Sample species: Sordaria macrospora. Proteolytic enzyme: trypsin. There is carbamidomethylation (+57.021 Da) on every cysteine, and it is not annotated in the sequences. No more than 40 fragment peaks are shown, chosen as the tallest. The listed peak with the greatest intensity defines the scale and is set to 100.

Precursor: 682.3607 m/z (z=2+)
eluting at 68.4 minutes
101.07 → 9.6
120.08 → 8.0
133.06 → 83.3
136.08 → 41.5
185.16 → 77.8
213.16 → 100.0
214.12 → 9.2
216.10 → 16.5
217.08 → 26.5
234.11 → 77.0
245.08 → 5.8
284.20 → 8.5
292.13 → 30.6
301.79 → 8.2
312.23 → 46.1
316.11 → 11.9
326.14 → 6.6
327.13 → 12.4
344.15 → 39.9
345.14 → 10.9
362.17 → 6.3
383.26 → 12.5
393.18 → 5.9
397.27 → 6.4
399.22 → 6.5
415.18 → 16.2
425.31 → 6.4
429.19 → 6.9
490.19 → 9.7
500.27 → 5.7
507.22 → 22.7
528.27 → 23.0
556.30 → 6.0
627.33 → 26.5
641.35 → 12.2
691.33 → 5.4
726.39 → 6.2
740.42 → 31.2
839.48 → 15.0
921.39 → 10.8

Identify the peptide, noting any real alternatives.
LVVLADEVYQTN
Confidence in the match: 0.99
Runners-up: none found

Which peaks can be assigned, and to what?
133.06 y1, 234.11 y2, 362.17 y3, 213.16 b2, 312.23 b3, 425.31 b4, 740.42 b7, 216.10 y2-H2O, 217.08 y2-NH3, 345.14 y3-NH3, 507.22 y4-H2O, 921.39 y8-H2O, 185.16 a2, 245.08 internal DE, 284.20 internal VLA, 292.13 internal YQ, 316.11 internal ADE, 383.26 internal VVLA, 393.18 internal YQT, 399.22 internal VLAD, 415.18 internal ADEV, 429.19 internal LADE, 101.07 immonium Q, 136.08 immonium Y